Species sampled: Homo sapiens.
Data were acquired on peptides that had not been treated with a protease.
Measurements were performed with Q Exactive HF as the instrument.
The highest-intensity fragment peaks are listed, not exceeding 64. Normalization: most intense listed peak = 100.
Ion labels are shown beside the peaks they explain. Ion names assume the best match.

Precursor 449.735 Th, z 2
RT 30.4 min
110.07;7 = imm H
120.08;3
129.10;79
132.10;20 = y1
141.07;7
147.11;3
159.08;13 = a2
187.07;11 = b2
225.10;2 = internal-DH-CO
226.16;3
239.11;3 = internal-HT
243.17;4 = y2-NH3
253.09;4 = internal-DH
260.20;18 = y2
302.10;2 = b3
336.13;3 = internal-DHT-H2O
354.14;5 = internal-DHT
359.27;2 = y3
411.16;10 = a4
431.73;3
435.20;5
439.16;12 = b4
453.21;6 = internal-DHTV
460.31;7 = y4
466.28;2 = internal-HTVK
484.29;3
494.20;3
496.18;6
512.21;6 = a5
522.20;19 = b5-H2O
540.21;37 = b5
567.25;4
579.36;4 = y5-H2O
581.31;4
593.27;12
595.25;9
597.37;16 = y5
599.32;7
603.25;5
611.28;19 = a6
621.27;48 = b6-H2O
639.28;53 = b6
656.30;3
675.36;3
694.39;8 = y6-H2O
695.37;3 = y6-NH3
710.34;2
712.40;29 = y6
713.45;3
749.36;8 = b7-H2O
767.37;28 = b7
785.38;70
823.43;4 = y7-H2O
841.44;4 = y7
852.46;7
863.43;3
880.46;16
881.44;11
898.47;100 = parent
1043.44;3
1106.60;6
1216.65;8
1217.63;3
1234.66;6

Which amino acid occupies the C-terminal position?
Leucine or isoleucine, written L/I.

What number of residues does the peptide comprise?
Residues: 8.

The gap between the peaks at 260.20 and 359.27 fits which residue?
The gap is 99.07, which matches valine (V), residue mass 99.07.

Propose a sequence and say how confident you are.
GEDHTVKI
Est. probability: 99%

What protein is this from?
Elongator complex protein 2 (ELP2, Q6IA86), residues 811 to 818.